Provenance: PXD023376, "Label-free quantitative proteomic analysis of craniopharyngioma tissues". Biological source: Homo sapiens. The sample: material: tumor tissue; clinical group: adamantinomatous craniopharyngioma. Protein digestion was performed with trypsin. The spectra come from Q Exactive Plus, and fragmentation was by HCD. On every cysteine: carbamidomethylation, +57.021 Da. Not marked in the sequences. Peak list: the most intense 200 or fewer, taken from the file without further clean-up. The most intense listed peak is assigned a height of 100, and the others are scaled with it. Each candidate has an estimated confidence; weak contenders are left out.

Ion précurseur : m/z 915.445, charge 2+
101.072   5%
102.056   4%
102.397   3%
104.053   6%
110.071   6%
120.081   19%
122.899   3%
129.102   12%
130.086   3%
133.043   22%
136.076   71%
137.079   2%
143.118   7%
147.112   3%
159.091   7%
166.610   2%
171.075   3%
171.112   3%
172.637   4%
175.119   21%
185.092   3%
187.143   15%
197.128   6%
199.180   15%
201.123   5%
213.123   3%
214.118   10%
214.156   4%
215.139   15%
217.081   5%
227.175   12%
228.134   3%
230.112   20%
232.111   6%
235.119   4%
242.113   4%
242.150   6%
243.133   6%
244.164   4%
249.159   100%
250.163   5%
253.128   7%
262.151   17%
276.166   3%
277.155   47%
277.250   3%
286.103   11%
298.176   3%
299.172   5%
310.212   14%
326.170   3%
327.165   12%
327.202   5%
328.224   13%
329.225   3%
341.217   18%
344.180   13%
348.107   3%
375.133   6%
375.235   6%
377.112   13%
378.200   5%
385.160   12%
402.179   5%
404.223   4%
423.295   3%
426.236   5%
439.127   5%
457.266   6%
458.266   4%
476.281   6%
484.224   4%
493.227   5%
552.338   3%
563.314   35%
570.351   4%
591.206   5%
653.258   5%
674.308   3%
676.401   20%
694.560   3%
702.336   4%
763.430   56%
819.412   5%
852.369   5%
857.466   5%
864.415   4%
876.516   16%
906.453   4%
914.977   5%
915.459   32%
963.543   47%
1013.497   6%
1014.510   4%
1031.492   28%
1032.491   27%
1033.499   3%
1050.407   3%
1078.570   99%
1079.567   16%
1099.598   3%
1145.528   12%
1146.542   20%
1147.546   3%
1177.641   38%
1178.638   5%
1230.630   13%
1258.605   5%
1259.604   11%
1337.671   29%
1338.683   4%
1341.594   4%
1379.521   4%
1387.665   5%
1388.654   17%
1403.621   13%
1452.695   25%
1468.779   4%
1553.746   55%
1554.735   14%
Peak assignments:
m/z 133.043: imm(C(cam))
m/z 136.076: imm(Y)
m/z 137.079: imm(Y)+i
m/z 175.119: y1
m/z 187.143: internal-IT-CO
m/z 197.128: internal-IT-H2O
m/z 201.123: internal-SL
m/z 215.139: internal-IT
m/z 217.081: internal-TD
m/z 249.159: a2
m/z 250.163: a2+i
m/z 262.151: y2
m/z 277.155: b2
m/z 375.133: internal-DCV
m/z 375.235: y3
m/z 377.112: internal-TDC
m/z 378.200: b3
m/z 476.281: y4
m/z 493.227: b4
m/z 563.314: y5
m/z 653.258: b5
m/z 676.401: y6
m/z 763.430: y7
m/z 876.516: y8
m/z 906.453: precursor-H2O(2+)
m/z 963.543: y9
m/z 1078.570: y10
m/z 1079.567: y10+i
m/z 1177.641: y11
m/z 1178.638: y11+i
m/z 1337.671: y12
m/z 1338.683: y12+i
m/z 1452.695: y13
m/z 1553.746: y14
Candidate sequences: {"YITDCVDSLSLSTLSR": 0.90}
Elemental formula: C77H128N20O29S; Bonds covered: 14 of 15; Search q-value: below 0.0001; From protein: Zinc finger MYND domain-containing protein 10 (ZMYND10, O75800); Position in protein: 193-208; Observed mass: 1828.875 Da; Order not fixed by the main ion series: Y1-I2